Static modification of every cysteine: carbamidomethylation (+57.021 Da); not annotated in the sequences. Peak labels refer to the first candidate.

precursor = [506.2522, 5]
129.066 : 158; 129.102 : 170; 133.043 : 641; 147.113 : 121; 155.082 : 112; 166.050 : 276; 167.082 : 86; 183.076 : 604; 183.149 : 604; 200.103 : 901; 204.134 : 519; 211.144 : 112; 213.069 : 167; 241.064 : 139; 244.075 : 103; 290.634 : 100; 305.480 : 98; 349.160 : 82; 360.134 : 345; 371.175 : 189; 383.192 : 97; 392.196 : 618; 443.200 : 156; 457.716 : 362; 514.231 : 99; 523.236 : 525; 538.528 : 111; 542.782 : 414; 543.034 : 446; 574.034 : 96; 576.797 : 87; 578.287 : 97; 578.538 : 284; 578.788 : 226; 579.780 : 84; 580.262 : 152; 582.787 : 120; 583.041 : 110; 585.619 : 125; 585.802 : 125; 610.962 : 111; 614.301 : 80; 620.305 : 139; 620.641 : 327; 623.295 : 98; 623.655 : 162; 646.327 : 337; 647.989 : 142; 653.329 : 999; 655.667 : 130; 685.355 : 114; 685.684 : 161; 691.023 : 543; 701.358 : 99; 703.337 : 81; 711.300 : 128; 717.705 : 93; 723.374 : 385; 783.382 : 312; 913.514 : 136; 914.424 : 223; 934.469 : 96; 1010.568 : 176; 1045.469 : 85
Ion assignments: y1-H2O 129.102, immonium C(cam) 133.043, y1 147.113, b2-NH3 183.076, PI-CO internal 183.149, b2 200.103, y2 204.134, PI internal 211.144, y8³⁺ 305.480, y9³⁺ 349.160, b3 360.134, CPI internal 371.175, y7²⁺ 392.196, GRNN[+0.9840] internal 443.200, y8²⁺ 457.716, y9²⁺ 523.236, y10²⁺ 579.780, y16³⁺ 620.305, y11²⁺ 623.295, y6 646.327, y17³⁺ 653.329, b12²⁺ 685.355, y18³⁺ 691.023, y19³⁺ 723.374, y7 783.382, y8 914.424, y9 1045.469
Peptide call: AQCPIVERLTNSLMMHGRNN[+0.9840]GK (90%) or AQCPIVERLTNSLMMHGRN[+0.9840]NGK (10%)
Mods: deamidation on N20
Formula: C103H175N35O33S3
Error: -0.3 ppm
Backbone bonds with an ion: 13 of 21
Neutral mass: 2526.225 Da

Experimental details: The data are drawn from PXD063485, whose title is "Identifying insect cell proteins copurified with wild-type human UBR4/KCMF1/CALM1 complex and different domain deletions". The sample was taken from Trichoplusia ni. Experimental condition: strain: High Five cells; material: purified recombinant human UBR4/KCMF1/CALM1 complex with copurified insect proteins; extract: HisTrap affinity and size-exclusion purification. Peptides were produced with trypsin as the protease. Instrument: Orbitrap Exploris 480 (fragmentation by HCD).